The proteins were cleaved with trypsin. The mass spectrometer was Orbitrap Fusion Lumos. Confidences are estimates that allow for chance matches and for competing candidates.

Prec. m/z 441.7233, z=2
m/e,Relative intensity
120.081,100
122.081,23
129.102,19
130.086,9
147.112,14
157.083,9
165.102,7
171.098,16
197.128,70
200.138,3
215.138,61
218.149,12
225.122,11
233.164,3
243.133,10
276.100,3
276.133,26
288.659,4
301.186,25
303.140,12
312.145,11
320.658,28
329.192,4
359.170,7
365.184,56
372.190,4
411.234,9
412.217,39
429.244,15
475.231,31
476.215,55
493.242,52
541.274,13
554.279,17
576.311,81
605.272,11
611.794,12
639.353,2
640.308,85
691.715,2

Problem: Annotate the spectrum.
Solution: immonium F (120.081) | y1-18 (129.102) | y1-17 (130.086) | y1 (147.112) | y2-18 (200.138) | a2 (215.138) | y2 (218.149) | b2-18 (225.122) | b2 (243.133) | internal QM[Oxidation] (276.100) | internal FQ (276.133) | y5-64^2 (288.659) | y3-64 (301.186) | y5-17^2 (312.145) | y5^2 (320.658) | y3 (365.184) | b3-18 (372.190) | y4-64 (429.244) | y4-18 (475.231) | y4-17 (476.215) | y4 (493.242) | y5-64 (576.311) | y5 (640.308)

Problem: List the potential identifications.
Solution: ELFQM[Oxidation]AK, 0.99